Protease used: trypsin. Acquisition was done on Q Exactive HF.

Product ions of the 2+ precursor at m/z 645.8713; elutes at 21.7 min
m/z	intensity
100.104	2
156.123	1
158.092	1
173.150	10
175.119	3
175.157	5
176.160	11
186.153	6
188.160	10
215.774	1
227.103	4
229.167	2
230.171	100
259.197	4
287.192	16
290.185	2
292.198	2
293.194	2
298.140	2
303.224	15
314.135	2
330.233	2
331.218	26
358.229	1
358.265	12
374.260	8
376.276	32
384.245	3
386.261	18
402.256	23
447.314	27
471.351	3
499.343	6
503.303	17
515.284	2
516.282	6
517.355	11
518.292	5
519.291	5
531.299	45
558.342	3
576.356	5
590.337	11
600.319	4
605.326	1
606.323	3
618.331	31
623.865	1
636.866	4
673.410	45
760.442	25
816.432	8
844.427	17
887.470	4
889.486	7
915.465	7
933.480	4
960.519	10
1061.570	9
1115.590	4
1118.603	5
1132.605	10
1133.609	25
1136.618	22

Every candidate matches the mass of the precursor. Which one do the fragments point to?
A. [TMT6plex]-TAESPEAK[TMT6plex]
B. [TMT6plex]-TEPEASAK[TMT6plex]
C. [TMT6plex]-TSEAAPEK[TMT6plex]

(A)
Matched b and y fragment ions: 13 for A, 6 for B and 6 for C.

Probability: 0.99
Fragment ions:
227.10  int(PE)
230.17  whole tag
298.14  int(PEA)
303.22  a1
314.14  int(ESP)
331.22  b1
358.27  y1-18
374.26  a2
376.28  y1
384.25  b2-18
402.26  b2
447.31  y2
503.30  a3
531.30  b3
558.34  y3-18
576.36  y3
590.34  a4
600.32  b4-18
618.33  b4
636.87  p-18^2+
673.41  y4
760.44  y5
816.43  a6
844.43  b6
887.47  a7
889.49  y6
915.47  b7
960.52  y7